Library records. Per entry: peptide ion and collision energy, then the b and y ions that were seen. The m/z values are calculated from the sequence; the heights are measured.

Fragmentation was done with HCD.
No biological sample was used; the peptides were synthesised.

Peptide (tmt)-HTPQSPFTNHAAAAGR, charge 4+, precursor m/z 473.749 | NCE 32
175.119	0.250 "y1"
184.118	0.060 "b1++"
232.140	0.060 "y2"
234.642	0.120 "b2++"
303.178	0.110 "y3"
327.178	0.190 "y7++"
347.198	0.370 "b4++"
367.229	0.530 "b1"
371.525	0.140 "y11+++"
374.215	0.290 "y4"
384.199	0.060 "y8++"
390.714	0.150 "b5++"
434.723	0.120 "y9++"
439.240	0.070 "b6++"
445.252	1.000 "y5"
459.568	0.080 "b10+++"
468.277	0.720 "b2"
475.573	0.090 "y14+++"
508.257	0.320 "y10++"
512.774	0.060 "b7++"
516.289	0.700 "y6"
554.285	0.100 "b14+++"
556.783	0.650 "y11++"
600.299	0.480 "y12++"
653.348	0.260 "y7"
693.388	0.140 "b4"
767.391	0.160 "y8"
780.420	0.160 "b5"
868.438	0.210 "y9"
1015.507	0.080 "y10"
1112.560	0.070 "y11"

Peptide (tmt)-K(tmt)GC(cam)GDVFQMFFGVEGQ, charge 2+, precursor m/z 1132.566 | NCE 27
147.076	0.080 "y1"
204.098	0.040 "y2"
333.140	0.090 "y3"
432.209	0.040 "y4"
489.230	0.110 "y5"
587.428	0.070 "b1"
636.299	0.220 "y6"
675.866	0.090 "b8++"
741.386	0.270 "b9++"
783.367	0.110 "y7"
814.920	0.510 "b10++"
888.454	0.620 "b11++"
914.408	0.070 "y8"
916.965	0.710 "b12++"
966.499	0.910 "b13++"
976.529	0.150 "b5"
1031.021	1.000 "b14++"
1059.531	0.320 "b15++"
1075.597	0.110 "b6"
1222.665	0.080 "b7"
1350.724	0.090 "b8"
1481.765	0.110 "b9"
1628.833	0.090 "b10"

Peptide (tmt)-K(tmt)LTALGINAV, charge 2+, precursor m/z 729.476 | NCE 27
189.123	0.020 "y2"
303.166	0.070 "y3"
416.250	0.010 "y4"
473.272	0.010 "y5"
493.344	0.130 "b5++"
521.855	0.210 "b6++"
578.397	0.460 "b7++"
586.356	0.020 "y6"
587.428	0.030 "b1"
635.418	0.850 "b8++"
670.937	1.000 "b9++"
700.512	0.020 "b2"
801.560	0.020 "b3"
872.597	0.030 "b4"
985.681	0.040 "b5"
1042.703	0.030 "b6"
1155.786	0.070 "b7"

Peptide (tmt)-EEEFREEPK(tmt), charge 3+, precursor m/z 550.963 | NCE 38
237.168	0.150 "y2++"
359.213	0.130 "b1"
376.276	0.200 "y1"
444.261	0.040 "y5++"
460.737	0.190 "b5++"
473.328	1.000 "y2"
488.255	0.250 "b2"
517.795	0.960 "y6++"
525.259	0.110 "b6++"
582.317	0.140 "y7++"
589.780	0.370 "b7++"
602.371	0.100 "y3"
617.298	0.600 "b3"
638.306	0.040 "b8++"
646.838	0.140 "y8++"
731.414	0.140 "y4"
764.366	0.120 "b4"

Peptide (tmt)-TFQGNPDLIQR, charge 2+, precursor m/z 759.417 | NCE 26
175.119	0.240 "y1"
303.178	0.040 "y2"
331.218	0.220 "b1"
416.262	0.040 "y3"
478.286	0.140 "b2"
529.346	1.000 "y4"
606.345	0.150 "b3"
663.366	0.060 "b4"
741.425	0.170 "y6"
777.409	0.360 "b5"
855.468	0.040 "y7"
874.462	0.030 "b6"
912.490	0.190 "y8"
989.489	0.870 "b7"
1040.548	0.130 "y9"
1102.573	0.210 "b8"
1187.617	0.230 "y10"
1215.657	0.180 "b9"
1343.716	0.160 "b10"

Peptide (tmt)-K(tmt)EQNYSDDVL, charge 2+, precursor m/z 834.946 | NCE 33
231.170	0.010 "y2"
561.321	0.080 "b5++"
587.428	0.010 "b1"
604.837	0.050 "b6++"
662.351	0.220 "b7++"
716.471	0.010 "b2"
719.864	1.000 "b8++"
769.399	0.220 "b9++"
958.572	0.010 "b4"

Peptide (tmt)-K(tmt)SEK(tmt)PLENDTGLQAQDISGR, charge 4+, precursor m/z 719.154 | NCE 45
175.119	0.340 "y1"
232.140	0.150 "y2"
294.218	0.080 "b1++"
319.172	0.360 "y3"
337.734	0.030 "b2++"
387.592	0.100 "b4+++"
402.255	0.160 "b3++"
419.943	0.030 "b5+++"
432.257	1.000 "y4"
457.637	0.100 "b6+++"
500.652	0.160 "b7+++"
538.666	0.130 "b8+++"
547.283	0.380 "y5"
577.008	0.790 "b9+++"
580.884	0.300 "b4++"
587.428	0.170 "b1"
610.691	0.110 "b10+++"
629.698	0.200 "b11+++"
674.460	0.030 "b2"
675.342	0.320 "y6"
685.952	0.110 "b6++"
746.379	0.700 "y7"
750.474	0.220 "b7++"
803.503	0.190 "b3"
807.495	0.150 "b8++"
857.424	0.360 "y16++"
865.009	0.600 "b9++"
874.438	0.320 "y8"
915.532	0.090 "b10++"
944.043	0.290 "b11++"
987.522	0.090 "y9"
1000.585	0.040 "b12++"
1044.543	0.160 "y10"
1145.591	0.090 "y11"
1160.761	0.060 "b4"
1374.661	0.020 "y13"

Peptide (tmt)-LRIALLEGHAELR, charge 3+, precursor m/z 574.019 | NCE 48
175.119	1.000 "y1"
250.181	0.420 "b2++"
288.203	0.950 "y2"
306.723	0.070 "b3++"
313.174	0.110 "y5++"
341.685	0.030 "y6++"
342.242	0.210 "b4++"
343.254	0.260 "b1"
398.784	0.180 "b5++"
417.246	0.120 "y3"
455.326	0.190 "b6++"
488.283	0.360 "y4"
499.355	0.090 "b2"
519.847	0.320 "b7++"
548.358	0.560 "b8++"
612.439	0.050 "b3"
616.887	0.060 "b9++"
625.342	0.100 "y5"
682.363	0.270 "y6"
683.477	0.090 "b4"
796.561	0.090 "b5"
811.406	0.140 "y7"
909.645	0.050 "b6"
924.490	0.080 "y8"
1037.574	0.030 "y9"
1095.709	0.110 "b8"
1108.611	0.040 "y10"
1221.695	0.020 "y11"

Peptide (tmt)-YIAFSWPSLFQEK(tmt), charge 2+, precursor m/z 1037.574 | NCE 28
376.276	0.290 "y1"
393.234	0.380 "b1"
505.318	0.130 "y2"
506.318	0.470 "b2"
577.355	0.410 "b3"
633.377	0.140 "y3"
724.423	0.360 "b4"
780.445	0.140 "y4"
811.455	0.420 "b5"
980.561	0.170 "y6"
997.534	0.510 "b6"
1077.614	1.000 "y7"
1263.693	0.180 "y8"
1350.725	0.140 "y9"
1497.794	0.050 "y10"
1568.831	0.090 "y11"
1569.830	0.080 "b11"

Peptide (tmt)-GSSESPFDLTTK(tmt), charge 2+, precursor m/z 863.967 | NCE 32
287.192	0.130 "b1"
374.224	0.160 "b2"
376.276	0.430 "y1"
461.256	0.150 "b3"
477.323	0.360 "y2"
525.805	0.010 "y7++"
578.371	0.360 "y3"
590.298	0.630 "b4"
677.330	0.650 "b5"
691.455	0.960 "y4"
774.383	0.020 "b6"
806.482	0.150 "y5"
921.452	0.110 "b7"
953.551	0.060 "y6"
1036.479	1.000 "b8"
1050.603	0.490 "y7"
1137.635	0.270 "y8"
1149.562	0.190 "b9"
1250.610	0.110 "b10"
1266.678	0.060 "y9"
1351.658	0.070 "b11"
1353.710	0.070 "y10"
1440.742	0.040 "y11"